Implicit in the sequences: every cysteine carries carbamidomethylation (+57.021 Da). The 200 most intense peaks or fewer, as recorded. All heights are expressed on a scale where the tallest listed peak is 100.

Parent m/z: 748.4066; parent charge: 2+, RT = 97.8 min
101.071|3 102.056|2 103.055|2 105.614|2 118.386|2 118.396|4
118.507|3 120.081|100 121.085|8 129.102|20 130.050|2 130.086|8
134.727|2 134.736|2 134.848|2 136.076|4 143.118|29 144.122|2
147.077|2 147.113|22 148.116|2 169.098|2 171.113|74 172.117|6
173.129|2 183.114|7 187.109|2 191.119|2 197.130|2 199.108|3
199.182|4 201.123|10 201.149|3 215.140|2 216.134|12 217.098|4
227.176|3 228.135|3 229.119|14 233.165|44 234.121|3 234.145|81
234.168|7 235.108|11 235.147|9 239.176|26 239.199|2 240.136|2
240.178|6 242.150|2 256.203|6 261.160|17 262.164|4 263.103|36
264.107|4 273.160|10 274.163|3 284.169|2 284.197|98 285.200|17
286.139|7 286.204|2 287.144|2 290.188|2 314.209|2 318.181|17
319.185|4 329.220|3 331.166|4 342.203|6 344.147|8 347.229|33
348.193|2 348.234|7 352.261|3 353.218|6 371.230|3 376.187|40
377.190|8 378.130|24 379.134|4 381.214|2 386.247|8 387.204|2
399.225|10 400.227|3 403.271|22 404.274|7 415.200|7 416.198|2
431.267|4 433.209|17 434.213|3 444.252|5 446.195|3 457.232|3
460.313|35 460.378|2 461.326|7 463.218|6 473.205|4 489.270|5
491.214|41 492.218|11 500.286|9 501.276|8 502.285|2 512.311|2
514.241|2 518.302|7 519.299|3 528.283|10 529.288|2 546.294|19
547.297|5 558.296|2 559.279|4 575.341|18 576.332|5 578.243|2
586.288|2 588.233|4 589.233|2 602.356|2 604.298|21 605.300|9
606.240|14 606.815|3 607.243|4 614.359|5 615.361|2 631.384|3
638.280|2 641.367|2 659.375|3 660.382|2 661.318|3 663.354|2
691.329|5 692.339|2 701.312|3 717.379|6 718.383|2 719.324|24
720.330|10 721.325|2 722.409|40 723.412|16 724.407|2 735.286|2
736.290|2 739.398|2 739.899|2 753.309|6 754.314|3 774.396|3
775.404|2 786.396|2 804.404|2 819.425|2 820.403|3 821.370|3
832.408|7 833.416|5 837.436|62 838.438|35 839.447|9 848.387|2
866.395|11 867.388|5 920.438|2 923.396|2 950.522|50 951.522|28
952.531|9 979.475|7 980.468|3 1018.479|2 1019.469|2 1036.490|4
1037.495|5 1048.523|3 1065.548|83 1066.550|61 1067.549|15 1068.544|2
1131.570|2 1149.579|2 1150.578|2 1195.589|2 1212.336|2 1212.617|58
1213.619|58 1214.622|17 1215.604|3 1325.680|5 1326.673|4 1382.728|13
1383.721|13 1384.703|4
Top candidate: LGLFDLDFDLISK
Probability correct: 0.99
Runners-up: -
Mods: none
Formula: C71H110N14O21
Backbone bonds with an ion: 12 of 12
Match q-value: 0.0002
Species: Marchantia polymorpha
Marked peaks:
  120.081 imm. F
  284.197 b3+
  1065.548 y9+
  234.145 y2+
  171.113 b2+
  837.436 y7+
  1066.550 y9+ M+1
  1213.619 y10+ M+1
  1212.617 y10+
  950.522 y8+
  233.165 internal LF-CO
  491.214 internal FDLD
  376.187 internal LFD
  722.409 y6+
  263.103 internal FD
  838.438 y7+ M+1
  460.313 y4+
  347.229 y3+
  143.118 a2+
  951.522 y8+ M+1
  378.130 internal DFD
  147.113 y1+
  403.271 a4+
  129.102 y1-H2O+
  546.294 b5+
  575.341 y5+
  261.160 internal LF
  285.200 b3+ M+1
  1214.622 y10+ M+2
  433.209 internal GLFD
  318.181 internal GLF
  723.412 y6+ M+1
  1067.549 y9+ M+2
  229.119 internal DL
  1383.721 y12+ M+1
  1382.728 y12+
  216.134 y2-H2O+
  492.218 internal FDLD M+1
  235.108 internal FD-CO
  201.123 internal IS
  528.283 b5-H2O+
  839.447 y7+ M+2
  952.531 y8+ M+2
  235.147 y2+ M+1
  121.085 imm. F M+1
  377.190 internal LFD M+1
  344.147 internal DLD
  130.086 y1-NH3+
  234.168 internal LF-CO M+1
  518.302 a5+
  404.274 a4+ M+1
  348.234 y3+ M+1
  183.114 internal IS-H2O
  172.117 b2+ M+1
  256.203 a3+
  342.203 internal DLI
  489.270 internal LFDL
  547.297 b5+ M+1
  431.267 b4+
  199.182 internal LI-CO
  379.134 internal DFD M+1
  319.185 internal GLF M+1
  264.107 internal FD M+1
  262.164 internal LF M+1
  227.176 internal LI
  631.384 a6+
  1048.523 y9-NH3+
  820.403 y7-NH3+
  434.213 internal GLFD M+1
  659.375 b6+
  329.220 y3-H2O+
  606.815 y10++
  314.209 internal LIS
  144.122 a2+ M+1
  739.398 parent-H2O++
  1131.570 b10-H2O+
  173.129 internal IS-CO
  529.288 b5-H2O+ M+1
  663.354 y11++
  660.382 b6+ M+1
  1068.544 y9+ M+3
  739.899 parent-H2O++ M+1
  1149.579 b10+
  641.367 b6-H2O+
  819.425 y7-H2O+
  286.204 b3+ M+2
  1195.589 y10-NH3+
  148.116 y1+ M+1
  1150.578 b10+ M+1

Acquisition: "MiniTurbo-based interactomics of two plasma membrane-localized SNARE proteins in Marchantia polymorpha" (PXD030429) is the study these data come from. The sample derives from Marchantia polymorpha. Protein digestion was performed with trypsin. Recorded with HCD fragmentation (instrument: Q Exactive).